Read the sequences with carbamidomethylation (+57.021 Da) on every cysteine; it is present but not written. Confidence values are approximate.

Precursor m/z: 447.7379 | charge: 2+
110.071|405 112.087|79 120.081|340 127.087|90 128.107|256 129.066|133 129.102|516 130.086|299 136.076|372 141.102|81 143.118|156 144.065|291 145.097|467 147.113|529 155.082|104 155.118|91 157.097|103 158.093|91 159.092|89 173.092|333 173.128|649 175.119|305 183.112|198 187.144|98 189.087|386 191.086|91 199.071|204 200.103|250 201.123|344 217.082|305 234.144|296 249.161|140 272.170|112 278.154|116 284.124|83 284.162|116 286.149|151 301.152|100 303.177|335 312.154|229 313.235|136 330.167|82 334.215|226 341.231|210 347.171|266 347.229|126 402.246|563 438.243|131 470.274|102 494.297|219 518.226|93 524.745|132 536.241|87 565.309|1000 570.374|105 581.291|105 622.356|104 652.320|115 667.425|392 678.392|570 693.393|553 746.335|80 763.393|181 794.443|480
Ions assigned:
* 175.119 = y1 +R
* 303.177 = y3 +GA
* 402.246 = y4 +V
* 565.309 = y5 +Y
* 678.392 = y6 +L
* 217.082 = b2 +DT
* 330.167 = b3 +L
* 158.093 = y1-NH3
* 286.149 = y3-NH3
* 199.071 = b2-H2O
* 312.154 = b3-H2O
* 189.087 = a2
* 112.087 = imm. R-NH3
* 136.076 = imm. Y
Ranking:
* DTLYVGAR (confidence 99%)
Theoretical neutral mass: 893.4607 Da
Intensity explained: 30%
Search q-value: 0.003
Source protein: Semaphorin-4D (Sema4d, O09126)
Residues: 60-67
Order not fixed by the main ion series: D1-T2, G6-A7

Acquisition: The study covers Homo sapiens and Mus musculus. The sample: strain: C57BL/6; material: cerebellum; genotype: wild type; extract: whole tissue lysate (8 M urea); method: Orbitrap Exploris 480. Protease: trypsin. The experiment used HCD for fragmentation.